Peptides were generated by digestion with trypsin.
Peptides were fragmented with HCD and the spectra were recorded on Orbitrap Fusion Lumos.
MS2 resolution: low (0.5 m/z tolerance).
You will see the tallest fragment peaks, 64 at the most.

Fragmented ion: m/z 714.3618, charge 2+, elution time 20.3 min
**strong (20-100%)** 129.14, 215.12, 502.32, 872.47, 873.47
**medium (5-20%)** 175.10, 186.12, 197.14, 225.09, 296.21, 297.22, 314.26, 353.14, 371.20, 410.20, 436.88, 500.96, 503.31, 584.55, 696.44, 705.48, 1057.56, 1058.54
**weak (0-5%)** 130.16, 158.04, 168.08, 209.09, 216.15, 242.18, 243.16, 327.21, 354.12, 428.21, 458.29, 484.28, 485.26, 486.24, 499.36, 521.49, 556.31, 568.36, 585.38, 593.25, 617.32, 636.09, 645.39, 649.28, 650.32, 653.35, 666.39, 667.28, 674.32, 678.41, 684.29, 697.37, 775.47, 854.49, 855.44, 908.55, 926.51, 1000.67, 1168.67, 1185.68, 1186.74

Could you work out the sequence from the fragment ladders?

The precursor at m/z 714.3618, charge 2+, has a neutral mass of 1426.709 Da.

y series, C-terminal end first, starting from the mass of water plus a proton (19.018):
y1 175.10: +156.08 = R
y? 502.32: +327.22 = an open gap
y? 617.32: +115.00 = D
y? 674.32: +57.00 = G
y? 775.47: +101.15 = T
y? 872.47: +97.00 = P
y? 1000.67: +128.20 = K/Q
y? 1057.56: +56.89 = G
y? 1185.68: +128.12 = K/Q
Remaining mass between the last y ion and MH+: 242.04 = possibly E + L/I, or K/Q + N

b ions read from the N-terminal end; the starting point is a proton (1.007):
b2 243.16: +242.15 = possibly E + L/I, or K/Q + N
b3 371.20: +128.04 = K/Q
b4 428.21: +57.01 = G
b5 556.31: +128.10 = K/Q
b6 653.35: +97.04 = P
b? 926.51: +273.16 = possibly C(+57.02) + L/I, or S + W

These singly charged ions give only part of the sequence: [gap 242.15](K/Q)G(K/Q)PTGD[gap 327.22]R.

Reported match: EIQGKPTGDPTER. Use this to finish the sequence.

242.15 Da is EI, whose residues add up to 242.127.
327.22 Da is PTE, whose residues add up to 327.143.
The whole peptide comes to 1426.705 Da, against 1426.709 measured.

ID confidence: almost certain
Peak assignments: 175.10 (y1); 502.32 (y4); 617.32 (y5); 674.32 (y6); 775.47 (y7); 872.47 (y8); 436.88 (y8²⁺); 1000.67 (y9); 500.96 (y9²⁺); 1057.56 (y10); 1185.68 (y11); 243.16 (b2); 371.20 (b3); 428.21 (b4); 556.31 (b5); 653.35 (b6); 926.51 (b9); 158.04 (y1-NH3); 484.28 (y4-H2O); 485.26 (y4-NH3); 854.49 (y8-H2O); 855.44 (y8-NH3); 1168.67 (y11-NH3); 584.55 (y11-H2O²⁺); 225.09 (b2-H2O); 353.14 (b3-H2O); 410.20 (b4-H2O); 908.55 (b9-H2O); 215.12 (a2); 705.48 (parent-H2O²⁺); 503.31 (y4 iso1); 873.47 (y8 iso1); 1058.54 (y10 iso1); 1186.74 (y11 iso1)